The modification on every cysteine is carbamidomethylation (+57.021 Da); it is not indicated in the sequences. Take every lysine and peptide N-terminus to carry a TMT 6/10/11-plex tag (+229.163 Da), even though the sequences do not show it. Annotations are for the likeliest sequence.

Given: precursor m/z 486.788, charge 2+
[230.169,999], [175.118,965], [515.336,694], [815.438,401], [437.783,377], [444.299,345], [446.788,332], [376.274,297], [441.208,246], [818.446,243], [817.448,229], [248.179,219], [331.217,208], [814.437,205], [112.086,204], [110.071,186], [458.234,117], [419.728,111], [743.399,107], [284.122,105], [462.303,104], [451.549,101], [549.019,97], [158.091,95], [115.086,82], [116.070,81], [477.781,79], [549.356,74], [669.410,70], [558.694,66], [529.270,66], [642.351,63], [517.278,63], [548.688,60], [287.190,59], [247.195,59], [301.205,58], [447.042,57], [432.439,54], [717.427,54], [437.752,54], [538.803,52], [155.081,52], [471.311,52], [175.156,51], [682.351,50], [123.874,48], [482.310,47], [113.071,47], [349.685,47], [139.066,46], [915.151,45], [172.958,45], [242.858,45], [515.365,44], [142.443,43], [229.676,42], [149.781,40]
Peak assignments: 175.118 = y1 | 458.234 = y4 | 529.270 = y5 | 642.351 = y6 | 331.217 = b1 | 444.299 = b2 | 515.336 = b3 | 669.410 = b5 | 158.091 = y1-NH3 | 441.208 = y4-NH3 | 477.781 = parent-H2O++ | 284.122 = internal-PGE | 112.086 = imm. R-NH3 | 230.169 = intact tag
ID: TLAPGER [98%]
Matched intensity: 48%; Measured neutral mass: 971.561 Da

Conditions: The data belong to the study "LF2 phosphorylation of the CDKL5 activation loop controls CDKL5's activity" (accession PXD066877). The sample derives from Chlamydomonas reinhardtii. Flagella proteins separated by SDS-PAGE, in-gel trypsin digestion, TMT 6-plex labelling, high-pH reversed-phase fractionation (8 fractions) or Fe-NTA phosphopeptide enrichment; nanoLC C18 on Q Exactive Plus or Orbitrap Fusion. Conditions of this sample: method: TMT 6-plex, Q Exactive Plus. Proteins were subjected to digestion with trypsin. The data were collected using HCD fragmentation.